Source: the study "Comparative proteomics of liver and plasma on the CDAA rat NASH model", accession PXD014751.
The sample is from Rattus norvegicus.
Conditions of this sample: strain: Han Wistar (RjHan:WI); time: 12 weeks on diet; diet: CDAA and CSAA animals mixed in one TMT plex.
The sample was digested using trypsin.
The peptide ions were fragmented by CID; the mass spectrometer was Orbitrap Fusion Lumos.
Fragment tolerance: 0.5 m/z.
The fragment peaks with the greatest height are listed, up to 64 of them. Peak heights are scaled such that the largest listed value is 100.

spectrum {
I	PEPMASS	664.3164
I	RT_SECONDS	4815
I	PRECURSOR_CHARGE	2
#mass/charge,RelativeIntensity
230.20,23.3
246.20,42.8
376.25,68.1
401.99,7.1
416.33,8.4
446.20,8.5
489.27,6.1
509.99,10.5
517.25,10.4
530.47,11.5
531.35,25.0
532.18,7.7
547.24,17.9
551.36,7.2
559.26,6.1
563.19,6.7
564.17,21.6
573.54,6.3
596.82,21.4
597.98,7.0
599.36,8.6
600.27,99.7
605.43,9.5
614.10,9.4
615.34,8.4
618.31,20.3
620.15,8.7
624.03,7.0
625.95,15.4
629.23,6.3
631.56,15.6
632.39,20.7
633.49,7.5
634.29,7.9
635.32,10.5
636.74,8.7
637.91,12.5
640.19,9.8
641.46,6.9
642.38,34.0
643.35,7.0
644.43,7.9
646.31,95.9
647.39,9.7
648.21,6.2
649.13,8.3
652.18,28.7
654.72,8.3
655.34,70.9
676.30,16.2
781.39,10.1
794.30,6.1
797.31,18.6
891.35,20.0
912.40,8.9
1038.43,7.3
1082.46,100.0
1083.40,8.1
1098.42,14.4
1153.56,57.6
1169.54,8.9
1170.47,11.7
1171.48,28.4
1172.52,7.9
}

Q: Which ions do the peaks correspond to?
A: y4 551.36 | y5 +T 652.18 | y6 +E 781.39 | b3 +[TMT6plex]-STE 547.24 | b4 +E 676.30 | b6 +TN 891.35 | b7 +F 1038.43 | b8 +D 1153.56 | y5-H2O 634.29 | precursor-H2O++ 655.34

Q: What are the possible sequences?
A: [TMT6plex]-STEETNFDR, probability 0.99

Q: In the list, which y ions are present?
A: y4, y5 and y6.